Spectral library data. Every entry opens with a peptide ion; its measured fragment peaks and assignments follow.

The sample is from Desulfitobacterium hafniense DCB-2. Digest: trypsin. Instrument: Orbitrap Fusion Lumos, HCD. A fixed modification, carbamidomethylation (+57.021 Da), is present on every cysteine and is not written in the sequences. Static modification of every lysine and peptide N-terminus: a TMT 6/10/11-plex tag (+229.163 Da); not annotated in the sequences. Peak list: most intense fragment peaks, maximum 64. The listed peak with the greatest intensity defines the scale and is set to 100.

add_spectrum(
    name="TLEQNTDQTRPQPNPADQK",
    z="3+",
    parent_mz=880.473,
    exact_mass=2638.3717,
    mz=[115.088, 173.151, 176.161, 178.252, 184.109, 186.154, 188.161, 212.104, 226.120, 230.172, 248.243, 284.127, 287.194, 303.225, 323.136, 331.221, 376.279, 380.194, 416.310, 444.306, 486.325, 487.312, 495.222, 504.339, 545.354, 573.350, 608.175, 619.367, 629.329, 646.575, 701.408, 787.457, 796.429, 804.943, 815.452, 821.432, 862.461, 866.131, 875.130, 916.495, 926.975, 970.502, 976.144, 998.555, 1031.528, 1034.533, 1060.029, 1068.534, 1099.056, 1105.546, 1106.548, 1155.599, 1205.620, 1222.645, 1223.664, 1232.634, 1234.634, 1241.136, 1241.640, 1260.626, 1399.710, 1450.760, 1453.753, 1454.756],
    rel=[6, 12, 9, 64, 6, 5, 8, 8, 18, 100, 5, 5, 12, 24, 5, 36, 25, 7, 15, 14, 8, 13, 6, 74, 10, 33, 5, 14, 5, 6, 18, 38, 11, 21, 14, 6, 5, 6, 6, 5, 6, 7, 6, 26, 53, 11, 7, 23, 7, 6, 8, 8, 5, 7, 14, 5, 12, 10, 31, 6, 9, 7, 6, 8],
    ion=["", "", "", "", "PN-CO internal", "", "", "PN internal", "PQ internal", "intact tag", "", "PAD internal", "", "a1", "", "b1", "y1", "PNPA internal", "a2", "b2", "y2-H2O", "y2-NH3", "PNPAD internal", "y2", "a3", "b3", "", "y3", "", "", "b4", "y5", "y12-NH3(2+)", "y12(2+)", "b5", "b12(2+)", "y13(2+)", "", "", "b6", "b14(2+)", "", "", "y7", "b7", "", "b17-NH3(2+)", "b17(2+)", "", "", "", "", "", "", "y9", "a9", "", "", "", "b9", "b10-NH3", "", "", ""]
)
Chance of being right: 0.99

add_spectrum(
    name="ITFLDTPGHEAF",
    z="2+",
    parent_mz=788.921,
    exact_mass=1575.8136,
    mz=[110.072, 110.075, 120.082, 155.083, 166.087, 167.094, 178.252, 195.089, 221.105, 221.130, 229.168, 230.172, 239.115, 249.100, 264.147, 267.111, 292.143, 315.262, 320.138, 324.132, 338.148, 343.257, 352.128, 365.196, 375.180, 376.279, 393.191, 400.278, 421.186, 426.295, 444.306, 486.297, 492.224, 503.229, 522.234, 525.213, 547.349, 548.281, 563.380, 573.365, 583.338, 591.375, 592.342, 597.334, 606.339, 639.293, 657.303, 670.861, 676.466, 704.460, 721.487, 747.504, 819.488, 876.510, 892.541, 902.525, 920.536, 973.563, 999.577, 1017.590, 1030.585, 1046.614, 1056.602, 1074.611],
    rel=[85, 2, 6, 3, 4, 9, 13, 4, 2, 2, 2, 33, 6, 6, 16, 15, 8, 15, 7, 3, 2, 22, 3, 2, 3, 3, 5, 3, 9, 3, 22, 2, 5, 3, 2, 2, 2, 2, 9, 4, 4, 30, 11, 2, 6, 2, 4, 4, 4, 23, 4, 2, 100, 9, 11, 11, 47, 2, 4, 5, 4, 4, 5, 46],
    ion=["imm(H)", "", "imm(F)", "PG internal", "y1", "GH-CO internal", "", "GH internal", "", "", "", "intact tag", "HE-CO internal", "HE-H2O internal", "", "HE internal", "PGH internal", "a1", "HEA-H2O internal", "GHE internal", "HEA internal", "b1", "", "", "", "", "TPGH internal", "", "PGHE internal", "b2-H2O", "b2", "", "PGHEA internal", "y4", "", "", "", "", "a3", "b3-H2O", "", "b3", "", "b9-H2O(2+)", "b9(2+)", "y6-H2O", "y6", "b10(2+)", "a4", "b4", "", "", "b5", "", "a6", "b6-H2O", "b6", "", "b7-H2O", "b7", "", "a8", "b8-H2O", "b8"]
)
Chance of being right: 0.99

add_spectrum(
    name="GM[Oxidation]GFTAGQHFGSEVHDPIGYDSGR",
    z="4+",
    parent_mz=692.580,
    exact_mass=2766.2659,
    mz=[110.072, 120.082, 136.077, 158.094, 175.121, 178.250, 178.256, 183.151, 196.062, 230.172, 237.136, 253.095, 257.142, 268.168, 285.137, 319.175, 352.165, 359.235, 376.279, 427.255, 430.274, 491.254, 512.784, 520.783, 534.780, 552.781, 566.779, 574.325, 608.316, 625.263, 635.632, 636.825, 638.324, 640.316, 654.290, 657.304, 668.825, 671.339, 675.373, 735.858, 739.371, 744.864, 746.408, 762.868, 767.374, 767.857, 768.364, 772.333, 776.864, 794.399, 803.433, 810.409, 820.458, 826.397, 846.419, 856.437, 864.428, 867.432, 903.498, 931.493, 979.457, 995.490, 1116.515, 1117.524],
    rel=[81, 8, 4, 6, 7, 16, 10, 16, 4, 11, 4, 20, 4, 4, 5, 39, 5, 4, 5, 4, 5, 6, 4, 4, 10, 4, 7, 7, 6, 5, 4, 5, 5, 4, 53, 5, 6, 5, 8, 5, 7, 15, 6, 5, 18, 5, 6, 6, 10, 7, 6, 6, 7, 5, 4, 4, 100, 5, 5, 27, 12, 19, 4, 5],
    ion=["imm(H)", "imm(F)", "imm(Y)", "y1-NH3", "y1", "", "", "", "", "intact tag", "VH internal", "HD internal", "HF-CO internal", "PIG internal", "HF internal", "y3", "VHD internal", "", "", "b3-CH4SO", "", "b3", "", "", "", "", "b9(2+)", "b4-CH4SO", "", "", "", "", "b4", "b10(2+)", "y6", "", "b11(2+)", "", "b5-CH4SO", "", "b5", "", "b6-CH4SO", "", "y7", "b13-H2O(2+)", "b13-H2O(2+) 13C", "", "b13(2+)", "", "b7-CH4SO", "b6", "", "b14(2+)", "y8-H2O", "", "y8", "b7", "", "b8-CH4SO", "y9", "b8", "y10", "y10 13C"]
)
Chance of being right: 0.99